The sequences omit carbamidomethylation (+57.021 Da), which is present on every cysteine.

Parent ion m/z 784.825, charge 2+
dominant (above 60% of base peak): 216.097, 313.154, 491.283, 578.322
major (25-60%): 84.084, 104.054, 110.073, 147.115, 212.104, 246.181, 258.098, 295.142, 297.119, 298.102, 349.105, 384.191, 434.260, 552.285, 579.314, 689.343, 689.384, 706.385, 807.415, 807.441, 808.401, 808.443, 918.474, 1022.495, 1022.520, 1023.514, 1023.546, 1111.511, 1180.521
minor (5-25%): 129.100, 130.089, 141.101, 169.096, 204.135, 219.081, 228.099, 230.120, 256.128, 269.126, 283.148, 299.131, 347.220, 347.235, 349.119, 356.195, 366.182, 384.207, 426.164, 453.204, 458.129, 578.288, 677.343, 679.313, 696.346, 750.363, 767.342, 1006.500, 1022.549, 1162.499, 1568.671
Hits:
1. HCCPEGYTCSLGK | 90%
Formula: C63H97N19O22S3; Matched intensity: 14%; Backbone bonds with an ion: 4 of 12; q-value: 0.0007; Precursor neutral mass: 1567.635 Da; Order taken from the database: H1-C2, P4-L11
Marked peaks: [(84.084, "immonium K-17"), (110.073, "immonium H"), (129.100, "y1-18"), (130.089, "y1-17"), (147.115, "y1"), (204.135, "y2"), (298.102, "b2"), (458.129, "b3"), (1111.511, "y10")]

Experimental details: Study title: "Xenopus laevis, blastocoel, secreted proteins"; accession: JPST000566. Organism: Xenopus laevis. Digestion: trypsin.